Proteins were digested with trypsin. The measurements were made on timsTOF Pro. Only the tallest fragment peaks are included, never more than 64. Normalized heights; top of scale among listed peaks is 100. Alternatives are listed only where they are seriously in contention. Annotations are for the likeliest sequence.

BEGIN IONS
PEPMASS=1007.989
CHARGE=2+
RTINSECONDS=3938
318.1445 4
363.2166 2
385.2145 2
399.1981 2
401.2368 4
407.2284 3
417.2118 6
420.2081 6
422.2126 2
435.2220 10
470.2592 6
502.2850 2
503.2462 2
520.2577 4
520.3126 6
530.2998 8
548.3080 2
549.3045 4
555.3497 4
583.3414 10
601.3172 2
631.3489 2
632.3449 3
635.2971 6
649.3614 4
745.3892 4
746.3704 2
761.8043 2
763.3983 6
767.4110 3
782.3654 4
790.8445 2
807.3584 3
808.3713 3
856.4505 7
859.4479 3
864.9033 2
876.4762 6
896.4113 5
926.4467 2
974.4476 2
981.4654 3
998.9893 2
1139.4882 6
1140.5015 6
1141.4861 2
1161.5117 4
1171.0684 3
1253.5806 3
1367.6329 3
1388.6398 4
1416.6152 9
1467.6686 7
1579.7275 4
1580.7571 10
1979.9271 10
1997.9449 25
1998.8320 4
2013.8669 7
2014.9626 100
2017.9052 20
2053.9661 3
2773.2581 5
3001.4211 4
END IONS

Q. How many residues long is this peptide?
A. 18 residues.

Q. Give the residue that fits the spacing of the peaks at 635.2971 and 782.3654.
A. A gap of 147.0683 fits phenylalanine (F), residue mass 147.0684.

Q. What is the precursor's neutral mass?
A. 2013.963 Da, from (m/z − 1.00728) × 2.

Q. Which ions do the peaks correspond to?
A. {"b3-H2O": 318.1445, "int. STVI": 401.2368, "a4": 407.2284, "b4-H2O": 417.2118, "y4": 420.2081, "b4": 435.2220, "y5-H2O": 503.2462, "a5": 520.3126, "b5-H2O": 530.2998, "b5": 548.3080, "b6-H2O": 631.3489, "y6": 635.2971, "b6": 649.3614, "b7-H2O": 745.3892, "b7-NH3": 746.3704, "b7": 763.3983, "y7": 782.3654, "b8-NH3": 859.4479, "b8": 876.4762, "y8": 896.4113, "precursor-H2O++": 998.9893, "y10": 1139.4882, "y10 isotope": 1140.5015, "y13": 1467.6686, "y14": 1580.7571, "precursor": 2014.9626}

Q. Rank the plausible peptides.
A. FSTVITNINENFNTGESK
P(correct): 99%

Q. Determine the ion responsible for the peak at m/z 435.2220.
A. The ion at m/z 435.2220 is b4, corresponding to the first 4 residues (FSTV), charge 1+.

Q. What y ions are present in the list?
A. y4, y6, y7, y8, y10, y13 and y14.

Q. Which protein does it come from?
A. Complement C1q subcomponent subunit C (c1qc, A0A5Q2UA66, Cyprinus carpio), residues 136 to 153.